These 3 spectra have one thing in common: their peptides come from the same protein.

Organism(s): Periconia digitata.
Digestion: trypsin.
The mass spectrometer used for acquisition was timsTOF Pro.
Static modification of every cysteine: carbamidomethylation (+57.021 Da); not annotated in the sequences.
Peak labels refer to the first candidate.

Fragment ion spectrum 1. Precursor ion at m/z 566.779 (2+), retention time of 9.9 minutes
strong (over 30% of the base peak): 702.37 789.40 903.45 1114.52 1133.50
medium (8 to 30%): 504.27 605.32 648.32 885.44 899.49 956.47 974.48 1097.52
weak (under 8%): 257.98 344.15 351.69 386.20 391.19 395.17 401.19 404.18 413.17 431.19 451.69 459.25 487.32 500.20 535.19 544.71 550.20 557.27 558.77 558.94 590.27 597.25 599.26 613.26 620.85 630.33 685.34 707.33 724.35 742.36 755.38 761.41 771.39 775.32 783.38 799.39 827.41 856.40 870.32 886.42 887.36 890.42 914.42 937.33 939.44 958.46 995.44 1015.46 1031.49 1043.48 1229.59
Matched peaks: y3 391.19, y4 504.27, y5 605.32, y6 702.37, y6++ 351.69, y7 789.40, y8 903.45, y9 974.48, y10 1031.49, b4 344.15, b5 431.19, b8 742.36, b10 958.46, y6-NH3 685.34, y7-H2O 771.39, y7-H2O++ 386.20, y8-H2O 885.44, y8-NH3 886.42, y9-H2O 956.47, b5-H2O 413.17, b8-H2O 724.35
Best hit: TGANSPTLSER
Match probability: 0.99

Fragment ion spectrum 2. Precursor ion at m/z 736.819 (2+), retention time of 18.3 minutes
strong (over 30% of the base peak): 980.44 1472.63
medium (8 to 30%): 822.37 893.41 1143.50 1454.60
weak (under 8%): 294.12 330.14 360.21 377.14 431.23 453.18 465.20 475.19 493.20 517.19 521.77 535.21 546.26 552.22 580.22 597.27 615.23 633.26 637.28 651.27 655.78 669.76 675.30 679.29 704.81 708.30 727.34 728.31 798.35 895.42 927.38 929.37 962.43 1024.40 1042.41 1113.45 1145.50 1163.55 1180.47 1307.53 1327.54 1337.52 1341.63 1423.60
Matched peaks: y4 431.23, y5 546.26, y6 675.30, y7 822.37, y8 893.41, y9 980.44, y10 1143.50, y14++ 708.30, b5 330.14, b6 493.20, b7 580.22, b8 651.27, b9 798.35, b10 927.38, b11 1042.41, b12 1113.45, y9-H2O 962.43, y13-H2O++ 655.78, b6-H2O 475.19, b8-H2O 633.26, b11-H2O 1024.40, a6 465.20, prec-NH3++ 728.31, prec 1472.63
Best hit: GSGGAYSAFEDAQGR
Match probability: 0.99

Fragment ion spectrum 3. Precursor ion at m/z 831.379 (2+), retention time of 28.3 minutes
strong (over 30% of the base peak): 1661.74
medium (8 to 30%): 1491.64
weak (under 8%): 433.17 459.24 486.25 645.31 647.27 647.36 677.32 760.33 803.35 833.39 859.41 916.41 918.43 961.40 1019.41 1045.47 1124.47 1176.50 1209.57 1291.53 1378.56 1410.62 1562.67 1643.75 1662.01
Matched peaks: y3 459.24, y5 645.31, y6 760.33, y7 859.41, y8 916.41, y9 1045.47, y10 1176.50, y11 1291.53, y12 1378.56, y13 1491.64, y14 1562.67, b5 486.25, b8 803.35, prec 1661.74
Best hit: VALSDMEGVDADFHR
Match probability: 0.99

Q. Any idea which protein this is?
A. HECT-type E3 ubiquitin transferase (PDIGIT_LOCUS11838, A0A9W4XS71).

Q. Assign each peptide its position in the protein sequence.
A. GSGGAYSAFEDAQGR (222-236), TGANSPTLSER (300-310), VALSDMEGVDADFHR (586-600).

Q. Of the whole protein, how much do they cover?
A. They cover 7% of the protein, 41 of its 606 residues.